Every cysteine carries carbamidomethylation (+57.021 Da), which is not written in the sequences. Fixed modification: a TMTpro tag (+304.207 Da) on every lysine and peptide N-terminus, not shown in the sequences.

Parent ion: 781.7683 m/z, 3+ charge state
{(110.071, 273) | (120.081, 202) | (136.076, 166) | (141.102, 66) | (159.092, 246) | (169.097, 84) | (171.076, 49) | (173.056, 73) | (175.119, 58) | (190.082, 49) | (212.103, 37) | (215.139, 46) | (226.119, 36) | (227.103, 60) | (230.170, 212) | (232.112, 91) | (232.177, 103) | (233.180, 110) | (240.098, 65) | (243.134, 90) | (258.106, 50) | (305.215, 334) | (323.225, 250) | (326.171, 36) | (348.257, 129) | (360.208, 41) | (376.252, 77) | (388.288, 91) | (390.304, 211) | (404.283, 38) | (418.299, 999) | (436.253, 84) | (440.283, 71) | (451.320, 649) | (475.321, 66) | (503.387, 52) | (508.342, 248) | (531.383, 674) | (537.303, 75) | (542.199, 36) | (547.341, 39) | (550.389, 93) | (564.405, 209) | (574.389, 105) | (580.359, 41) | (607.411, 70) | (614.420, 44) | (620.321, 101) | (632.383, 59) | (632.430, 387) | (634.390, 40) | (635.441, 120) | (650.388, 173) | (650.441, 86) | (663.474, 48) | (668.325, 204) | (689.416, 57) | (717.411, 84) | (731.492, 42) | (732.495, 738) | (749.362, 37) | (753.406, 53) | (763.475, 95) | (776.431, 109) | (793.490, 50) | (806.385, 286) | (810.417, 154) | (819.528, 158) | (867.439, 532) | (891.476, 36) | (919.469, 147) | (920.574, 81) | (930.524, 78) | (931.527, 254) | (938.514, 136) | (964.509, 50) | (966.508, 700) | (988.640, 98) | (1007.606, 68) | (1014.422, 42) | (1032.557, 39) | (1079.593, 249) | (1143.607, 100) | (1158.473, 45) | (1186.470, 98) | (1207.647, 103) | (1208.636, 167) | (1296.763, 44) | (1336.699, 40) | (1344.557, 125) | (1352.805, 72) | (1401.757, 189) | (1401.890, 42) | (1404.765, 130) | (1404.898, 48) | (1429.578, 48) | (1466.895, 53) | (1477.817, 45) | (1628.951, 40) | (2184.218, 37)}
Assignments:
305.215 → intact tag
436.253 → b1
451.320 → y1
537.303 → b2
564.405 → y2
635.441 → y3
650.388 → b3
732.495 → y4
810.417 → b4
819.528 → y5
867.439 → b5
920.574 → y6
938.514 → a6
966.508 → b6
1007.606 → y7
1079.593 → b7
1208.636 → b8
1336.699 → b9
Ranked matches:
- MTICGVLEQSTSPALK 99%
Modified residues: only the fixed ones | Chemical formula: C89[13C]14H177N21[15N]4O31S2 | Monoisotopic mass: 2342.2835 Da | Precursor mass error: -0.2 ppm | Matched intensity: 33% | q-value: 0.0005 | Source protein: Exopolyphosphatase PRUNE1 (Prune1, Q6AYG3) | Protein's organism: Rattus norvegicus | Observed mass: 2342.283 Da | Residues whose order the peaks leave open: none

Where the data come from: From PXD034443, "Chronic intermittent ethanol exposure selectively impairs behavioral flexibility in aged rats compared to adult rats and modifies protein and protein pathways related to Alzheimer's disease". Source species: Rattus norvegicus. Sample details: material: hippocampus; time: aged (70 weeks old at start); tmt mix: ethanol gavage and water gavage rats; fraction: 13. The peptides result from digestion with trypsin. Run on Q Exactive HF.